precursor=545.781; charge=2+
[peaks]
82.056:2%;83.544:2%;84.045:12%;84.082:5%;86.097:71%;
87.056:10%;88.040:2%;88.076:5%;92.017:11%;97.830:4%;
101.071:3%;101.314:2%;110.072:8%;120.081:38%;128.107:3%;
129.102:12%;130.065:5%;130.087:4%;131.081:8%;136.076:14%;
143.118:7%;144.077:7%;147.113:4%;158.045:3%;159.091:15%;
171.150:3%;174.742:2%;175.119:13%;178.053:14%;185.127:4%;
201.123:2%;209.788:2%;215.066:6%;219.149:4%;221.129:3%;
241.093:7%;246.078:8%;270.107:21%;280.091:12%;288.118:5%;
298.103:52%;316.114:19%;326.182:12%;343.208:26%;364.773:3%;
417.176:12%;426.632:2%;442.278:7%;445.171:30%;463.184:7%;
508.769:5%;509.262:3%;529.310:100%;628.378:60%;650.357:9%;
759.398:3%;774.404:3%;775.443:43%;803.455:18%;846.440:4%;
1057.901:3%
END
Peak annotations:
ion	m/z
y1	175.119
y3	343.208
y4	442.278
y5	529.310
y6	628.378
y7	775.443
b1	158.045
b2	215.066
b3	316.114
b4	463.184
y3-NH3	326.182
b3-H2O	298.103
b4-H2O	445.171
a3	288.118
E-H2O immonium	84.045
F immonium	120.081
Possible identities:
1) (fo)-EGTFVSVPAR, fairly high, 90%
Mods: formylation on the N-terminus; Elemental formula: C48H75N13O16; Monoisotopic mass: 1089.5455 Da; Explained intensity: 55%; Bond coverage: 8 of 9; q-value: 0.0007; Species: Flavobacterium johnsoniae; Residues whose order the peaks leave open: P8-A9

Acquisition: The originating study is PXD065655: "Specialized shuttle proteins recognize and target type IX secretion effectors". The biological source of the sample is Flavobacterium johnsoniae. The proteins were cleaved with trypsin. Instrument: Q Exactive Plus. Charge deconvolution was applied to those fragments whose charge was readable.